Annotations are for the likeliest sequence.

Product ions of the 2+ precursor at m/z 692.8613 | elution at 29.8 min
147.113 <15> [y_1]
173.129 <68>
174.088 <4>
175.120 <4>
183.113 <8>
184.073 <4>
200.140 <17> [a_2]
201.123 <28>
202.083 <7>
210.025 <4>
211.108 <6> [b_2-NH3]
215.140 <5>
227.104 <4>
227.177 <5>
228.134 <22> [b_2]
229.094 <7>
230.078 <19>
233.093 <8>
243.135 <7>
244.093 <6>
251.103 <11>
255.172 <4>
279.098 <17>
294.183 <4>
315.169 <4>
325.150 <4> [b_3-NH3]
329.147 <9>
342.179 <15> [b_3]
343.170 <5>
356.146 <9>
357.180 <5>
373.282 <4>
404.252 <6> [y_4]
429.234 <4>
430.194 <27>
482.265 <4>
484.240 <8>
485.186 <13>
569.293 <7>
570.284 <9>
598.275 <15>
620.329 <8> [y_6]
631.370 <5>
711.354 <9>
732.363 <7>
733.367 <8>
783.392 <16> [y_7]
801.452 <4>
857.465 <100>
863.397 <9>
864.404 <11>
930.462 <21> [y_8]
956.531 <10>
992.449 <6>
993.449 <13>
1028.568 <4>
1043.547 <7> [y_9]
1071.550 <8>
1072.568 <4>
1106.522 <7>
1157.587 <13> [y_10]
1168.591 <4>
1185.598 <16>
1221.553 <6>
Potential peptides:
  INNLFYSESGLK: 99%
Modified residues: none; Calculated mass: 1383.7034 Da; Mass error: +3.3 ppm; Measured neutral mass: 1383.708 Da; Order not fixed by the main ion series: I1-N2, S7-E8, S9-L11
Looks chimeric with: YDIEMYSSTFK (2+, m/z 692.31): b_2 at 279.098; y_2 at 294.183; y_4 at 482.265; y_5 at 569.293; y_6 at 732.363; y_7 at 863.397; y_8 at 992.449

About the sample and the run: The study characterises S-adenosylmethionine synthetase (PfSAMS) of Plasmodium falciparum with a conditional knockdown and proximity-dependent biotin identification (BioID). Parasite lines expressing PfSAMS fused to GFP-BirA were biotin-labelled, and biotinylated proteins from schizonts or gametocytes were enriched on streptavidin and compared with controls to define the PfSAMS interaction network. Cleaved with trypsin. Fragmentation type: HCD.